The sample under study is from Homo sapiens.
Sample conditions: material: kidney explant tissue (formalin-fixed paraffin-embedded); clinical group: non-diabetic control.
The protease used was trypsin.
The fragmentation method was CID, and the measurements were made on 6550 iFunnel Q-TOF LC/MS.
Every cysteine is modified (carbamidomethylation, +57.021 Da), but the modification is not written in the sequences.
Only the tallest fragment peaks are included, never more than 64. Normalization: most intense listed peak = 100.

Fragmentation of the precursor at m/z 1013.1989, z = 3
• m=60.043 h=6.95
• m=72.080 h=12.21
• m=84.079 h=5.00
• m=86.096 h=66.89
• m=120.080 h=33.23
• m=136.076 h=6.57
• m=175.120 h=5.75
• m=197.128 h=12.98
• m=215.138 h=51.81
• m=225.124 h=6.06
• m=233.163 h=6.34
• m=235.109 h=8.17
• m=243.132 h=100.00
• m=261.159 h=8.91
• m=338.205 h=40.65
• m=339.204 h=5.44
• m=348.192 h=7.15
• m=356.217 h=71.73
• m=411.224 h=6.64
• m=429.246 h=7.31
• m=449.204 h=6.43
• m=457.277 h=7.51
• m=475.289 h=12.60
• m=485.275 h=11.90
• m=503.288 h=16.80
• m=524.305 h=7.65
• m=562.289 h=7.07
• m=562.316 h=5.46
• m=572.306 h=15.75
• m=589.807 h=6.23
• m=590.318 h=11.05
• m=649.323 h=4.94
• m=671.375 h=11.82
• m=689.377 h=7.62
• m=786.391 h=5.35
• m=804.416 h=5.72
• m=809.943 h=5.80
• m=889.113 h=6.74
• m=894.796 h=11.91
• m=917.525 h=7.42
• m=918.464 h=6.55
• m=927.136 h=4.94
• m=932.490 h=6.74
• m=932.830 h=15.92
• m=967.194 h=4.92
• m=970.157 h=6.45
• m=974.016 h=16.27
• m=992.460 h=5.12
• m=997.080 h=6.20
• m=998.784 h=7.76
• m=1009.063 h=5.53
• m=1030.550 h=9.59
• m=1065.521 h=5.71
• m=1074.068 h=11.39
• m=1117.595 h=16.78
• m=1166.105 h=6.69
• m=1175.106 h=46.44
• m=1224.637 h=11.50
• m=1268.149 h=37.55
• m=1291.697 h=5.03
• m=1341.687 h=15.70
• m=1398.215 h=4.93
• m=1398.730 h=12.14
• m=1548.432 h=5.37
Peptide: EILFSVDSSINQSIGGVILFHETLYQK - secure
PTMs: none; Chemical formula: C139H217N33O43; Share of listed intensity explained: 84%; Cleavages seen: 13 of 26; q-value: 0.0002; From protein: Fructose-bisphosphate aldolase B (ALDOB, P05062); Protein positions: 61-87; Species: Homo sapiens; Order taken from the database: E1-I2, N11-V17, H21-K27
Assigned peaks:
| m/z | ion |
|---|---|
| 60.043 | imm. S |
| 72.080 | imm. V |
| 84.079 | imm. K-NH3 |
| 86.096 | imm. L/I |
| 120.080 | imm. F |
| 136.076 | imm. Y |
| 215.138 | a2 |
| 225.124 | b2-H2O |
| 233.163 | internal LF-CO |
| 235.109 | internal FS |
| 243.132 | b2 |
| 261.159 | internal LF |
| 338.205 | b3-H2O |
| 348.192 | internal LFS |
| 356.217 | b3 |
| 449.204 | internal FSVD |
| 475.289 | a4 |
| 485.275 | b4-H2O |
| 503.288 | b4 |
| 572.306 | b5-H2O |
| 589.807 | y9++ |
| 590.318 | b5 |
| 671.375 | b6-H2O |
| 689.377 | b6 |
| 786.391 | b7-H2O |
| 804.416 | b7 |
| 894.796 | y24+++ |
| 918.464 | y7 |
| 932.490 | y25+++ |
| 932.830 | y25+++ M+1 |
| 974.016 | y17++ |
| 1030.550 | y18++ |
| 1065.521 | y8 |
| 1074.068 | y19++ |
| 1117.595 | y20++ |
| 1166.105 | y21-H2O++ |
| 1175.106 | y21++ |
| 1224.637 | y22++ |
| 1268.149 | y23++ |
| 1291.697 | y10 |
| 1341.687 | y24++ |
| 1398.215 | y25++ |